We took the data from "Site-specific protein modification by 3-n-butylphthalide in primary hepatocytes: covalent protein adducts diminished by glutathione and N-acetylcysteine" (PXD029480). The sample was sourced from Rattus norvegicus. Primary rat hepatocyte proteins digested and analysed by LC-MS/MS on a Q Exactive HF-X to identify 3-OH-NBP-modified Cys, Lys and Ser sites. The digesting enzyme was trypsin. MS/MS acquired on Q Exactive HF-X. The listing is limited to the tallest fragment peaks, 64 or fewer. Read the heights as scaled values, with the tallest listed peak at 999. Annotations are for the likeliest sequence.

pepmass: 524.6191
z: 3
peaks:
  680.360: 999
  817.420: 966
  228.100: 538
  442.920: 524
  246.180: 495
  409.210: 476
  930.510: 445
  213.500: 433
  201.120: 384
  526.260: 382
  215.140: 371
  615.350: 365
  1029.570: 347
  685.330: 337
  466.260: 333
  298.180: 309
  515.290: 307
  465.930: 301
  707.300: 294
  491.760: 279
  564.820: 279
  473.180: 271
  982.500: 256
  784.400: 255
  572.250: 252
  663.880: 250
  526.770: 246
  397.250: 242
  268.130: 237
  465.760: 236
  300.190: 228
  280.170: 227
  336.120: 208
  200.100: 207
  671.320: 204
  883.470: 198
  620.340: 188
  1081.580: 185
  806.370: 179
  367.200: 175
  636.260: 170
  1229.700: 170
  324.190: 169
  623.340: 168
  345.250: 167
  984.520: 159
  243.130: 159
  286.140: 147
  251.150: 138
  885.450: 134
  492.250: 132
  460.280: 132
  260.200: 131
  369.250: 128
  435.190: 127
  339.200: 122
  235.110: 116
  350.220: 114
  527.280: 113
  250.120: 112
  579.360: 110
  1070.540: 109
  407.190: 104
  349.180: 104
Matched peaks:
- b3-H2O, 228.100
- y2, 246.180
- int LH, 251.150
- int TSP-H2O, 268.130
- int TSP, 286.140
- int TVV, 300.190
- int GYD, 336.120
- y3, 345.250
- int VLH, 350.220
- y7++, 409.210
- int GYDV, 435.190
- y12+++, 442.920
- y4, 460.280
- y8++, 465.760
- b10-H2O++, 466.260
- int HGYD, 473.180
- y9++, 515.290
- y10++, 564.820
- y11++, 615.350
- y5, 623.340
- y12++, 663.880
- y6, 680.360
- y7, 817.420
- y8, 930.510
- y9, 1029.570
- y11, 1229.700
Plausible peptides:
1. GTSPTVVLHGYDVVK, firm
Calculated mass: 1570.8355 Da | Precursor error: -0.0 ppm | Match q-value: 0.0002 | Cleavage: one end was not made by the enzyme | Residues whose order the peaks leave open: G1-S3, V14-K15